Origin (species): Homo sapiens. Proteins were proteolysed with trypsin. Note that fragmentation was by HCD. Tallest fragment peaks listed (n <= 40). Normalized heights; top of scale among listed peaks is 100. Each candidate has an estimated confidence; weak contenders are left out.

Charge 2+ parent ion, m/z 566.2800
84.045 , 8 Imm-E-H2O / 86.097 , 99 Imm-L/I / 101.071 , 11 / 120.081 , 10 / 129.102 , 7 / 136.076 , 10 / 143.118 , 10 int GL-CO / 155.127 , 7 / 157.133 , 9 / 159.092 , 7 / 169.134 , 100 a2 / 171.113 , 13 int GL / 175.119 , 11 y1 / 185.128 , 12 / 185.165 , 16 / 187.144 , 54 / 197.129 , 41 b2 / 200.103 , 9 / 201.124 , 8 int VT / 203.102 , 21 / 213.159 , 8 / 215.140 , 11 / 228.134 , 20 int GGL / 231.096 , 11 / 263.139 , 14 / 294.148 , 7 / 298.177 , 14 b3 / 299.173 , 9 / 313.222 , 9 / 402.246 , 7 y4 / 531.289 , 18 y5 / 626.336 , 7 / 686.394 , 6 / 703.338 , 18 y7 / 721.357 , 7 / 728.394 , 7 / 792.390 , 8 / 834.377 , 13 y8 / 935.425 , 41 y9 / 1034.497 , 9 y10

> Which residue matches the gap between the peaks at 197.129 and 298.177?
Gap 101.048: threonine (T), residue mass 101.048.

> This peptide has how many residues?
It contains 11 residues.

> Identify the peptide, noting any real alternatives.
  PVTMGDEGGLR: 99%

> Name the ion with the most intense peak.
m/z 169.134 is a2: the first 2 residues (PV), charge 1+, minus CO.

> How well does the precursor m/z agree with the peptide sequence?
Taking 566.2768 as the calculated m/z, the error equals +5.7 ppm.

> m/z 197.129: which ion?
m/z 197.129 corresponds to b2, i.e. the first 2 residues (PV), charge 1+.

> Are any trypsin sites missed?
No missed sites.